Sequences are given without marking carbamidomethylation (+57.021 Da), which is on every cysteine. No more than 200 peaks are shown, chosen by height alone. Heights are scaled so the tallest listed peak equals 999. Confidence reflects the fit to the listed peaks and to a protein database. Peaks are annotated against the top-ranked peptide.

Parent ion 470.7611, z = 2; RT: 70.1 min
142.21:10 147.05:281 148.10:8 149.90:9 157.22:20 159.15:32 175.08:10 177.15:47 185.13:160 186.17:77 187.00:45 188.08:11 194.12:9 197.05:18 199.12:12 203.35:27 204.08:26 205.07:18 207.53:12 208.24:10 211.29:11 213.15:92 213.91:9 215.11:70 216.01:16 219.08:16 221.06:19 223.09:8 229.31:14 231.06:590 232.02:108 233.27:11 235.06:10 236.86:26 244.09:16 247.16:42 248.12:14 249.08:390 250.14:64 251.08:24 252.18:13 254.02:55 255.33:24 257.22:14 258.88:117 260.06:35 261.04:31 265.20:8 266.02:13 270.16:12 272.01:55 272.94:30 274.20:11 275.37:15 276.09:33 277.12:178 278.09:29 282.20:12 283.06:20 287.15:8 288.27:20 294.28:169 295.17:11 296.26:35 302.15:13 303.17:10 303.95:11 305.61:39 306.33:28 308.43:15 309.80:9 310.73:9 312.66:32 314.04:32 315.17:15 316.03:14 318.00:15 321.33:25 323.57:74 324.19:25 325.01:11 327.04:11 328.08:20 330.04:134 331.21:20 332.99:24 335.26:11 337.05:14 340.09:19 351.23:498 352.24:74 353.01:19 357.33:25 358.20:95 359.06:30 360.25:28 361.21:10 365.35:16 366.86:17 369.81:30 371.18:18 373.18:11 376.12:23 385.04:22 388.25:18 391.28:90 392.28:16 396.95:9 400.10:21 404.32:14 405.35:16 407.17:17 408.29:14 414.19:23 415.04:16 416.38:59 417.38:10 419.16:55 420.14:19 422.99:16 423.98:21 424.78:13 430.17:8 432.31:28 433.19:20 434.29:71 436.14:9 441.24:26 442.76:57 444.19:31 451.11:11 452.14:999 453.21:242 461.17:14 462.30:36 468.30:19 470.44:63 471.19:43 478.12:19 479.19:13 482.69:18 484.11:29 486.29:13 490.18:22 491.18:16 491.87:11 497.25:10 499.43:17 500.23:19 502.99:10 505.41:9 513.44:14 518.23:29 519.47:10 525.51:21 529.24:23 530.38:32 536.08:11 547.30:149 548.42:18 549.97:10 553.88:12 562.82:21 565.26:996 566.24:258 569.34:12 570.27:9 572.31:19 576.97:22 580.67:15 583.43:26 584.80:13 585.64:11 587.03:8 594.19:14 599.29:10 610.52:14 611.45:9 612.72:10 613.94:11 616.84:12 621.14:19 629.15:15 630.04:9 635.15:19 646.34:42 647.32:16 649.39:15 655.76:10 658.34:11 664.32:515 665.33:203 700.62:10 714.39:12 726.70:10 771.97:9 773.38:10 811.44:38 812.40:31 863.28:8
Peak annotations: 147.05 (y1), 249.08 (a2), 276.09 (y2-H2O), 277.12 (b2 or y2-NH3), 294.28 (y2), 351.23 (y3), 352.24 (y3 M+1), 358.20 (b3-H2O), 359.06 (b3-H2O M+1), 376.12 (b3), 452.14 (y4), 453.21 (y4 M+1), 547.30 (y5-H2O), 548.42 (y5-H2O M+1), 565.26 (y5), 566.24 (y5 M+1), 646.34 (y6-H2O), 664.32 (y6), 665.33 (y6 M+1), 811.44 (y7)
Sequence: EFVLTGFK (99%)
Modifications: none
Explained intensity: 52%
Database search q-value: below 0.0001
From protein: Transcriptional regulator, Spx/MgsR family (HMPREF0389_01076, D6GQV0)
Location: 102-109
Protein's organism: Filifactor alocis
Observed mass: 939.508 Da
Residues whose order the peaks leave open: none

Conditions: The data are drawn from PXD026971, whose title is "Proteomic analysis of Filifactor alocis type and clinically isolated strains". The sample analysed here came from Filifactor alocis. The sample: material: cells; medium: fastidious anaerobe agar; time: 3 days; extract: tryptic digest (PreOmics iST). The peptides come from proteins digested with trypsin. The fragmentation method was HCD, and the measurements were made on Orbitrap Fusion. Expect fragment mass errors of up to 0.5 m/z.